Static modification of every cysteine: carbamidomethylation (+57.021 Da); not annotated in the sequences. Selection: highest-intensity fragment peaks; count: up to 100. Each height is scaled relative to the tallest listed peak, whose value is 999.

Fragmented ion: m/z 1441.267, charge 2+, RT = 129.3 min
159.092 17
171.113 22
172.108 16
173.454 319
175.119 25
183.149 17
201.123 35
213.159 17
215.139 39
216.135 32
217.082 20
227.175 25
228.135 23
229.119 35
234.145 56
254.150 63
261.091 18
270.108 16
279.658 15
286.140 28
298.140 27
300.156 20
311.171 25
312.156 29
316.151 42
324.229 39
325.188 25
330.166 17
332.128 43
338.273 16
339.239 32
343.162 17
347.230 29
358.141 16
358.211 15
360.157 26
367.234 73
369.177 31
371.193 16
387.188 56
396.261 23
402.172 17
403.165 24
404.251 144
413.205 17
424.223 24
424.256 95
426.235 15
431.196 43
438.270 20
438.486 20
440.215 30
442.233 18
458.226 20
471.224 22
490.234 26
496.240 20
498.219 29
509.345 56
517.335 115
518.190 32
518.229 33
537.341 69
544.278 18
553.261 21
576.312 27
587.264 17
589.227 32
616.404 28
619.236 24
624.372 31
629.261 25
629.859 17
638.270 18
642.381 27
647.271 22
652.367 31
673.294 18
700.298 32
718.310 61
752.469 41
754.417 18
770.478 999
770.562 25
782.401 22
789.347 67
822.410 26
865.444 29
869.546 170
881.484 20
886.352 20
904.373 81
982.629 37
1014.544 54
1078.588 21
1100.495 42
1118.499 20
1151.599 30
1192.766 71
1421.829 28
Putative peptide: TDVAMEAADITITQDNPLLVPGVIGLSK (very high)
Mods: none
Molecular formula: C126H213N31O43S
Calculated mass: 2880.5154 Da
Explained intensity: 69%
Protein's organism: Fusobacterium nucleatum
Precursor neutral mass: 2880.519 Da
Fragment matches:
171.113  internal VA
201.123  internal LS
213.159  internal LV
215.139  internal IT
216.135  y2-H2O
217.082  b2
227.175  internal LL
229.119  internal DI
234.145  y2
254.150  internal VPG
261.091  internal ME
286.140  internal DVA
298.140  b3-H2O
300.156  internal ADI
312.156  internal DIT-H2O
316.151  b3
324.229  internal PLL
325.188  internal NPL
330.166  internal DIT
332.128  internal AME
347.230  y3
367.234  internal LVPG
369.177  b4-H2O
371.193  internal AADI
387.188  b4
403.165  internal AMEA
404.251  y4
424.256  internal PGVIG
431.196  internal VAME
438.270  internal NPLL
440.215  internal DNPL
458.226  internal ITQD
490.234  a5
517.335  y5
518.229  b5
537.341  internal PGVIGL
616.404  y6
629.261  b6-H2O
647.271  b6
700.298  b7-H2O
718.310  b7
752.469  y8-H2O
770.478  y8
789.347  b8
869.546  y9
904.373  b9
982.629  y10
1100.495  b11-H2O
1118.499  b11
1192.766  y12
1421.829  y14

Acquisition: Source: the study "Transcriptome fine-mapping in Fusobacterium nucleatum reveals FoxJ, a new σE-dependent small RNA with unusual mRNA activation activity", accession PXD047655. The sample originates from Fusobacterium nucleatum subsp. nucleatum ATCC 23726. Proteins were digested with trypsin. These are HCD spectra acquired on Orbitrap Fusion.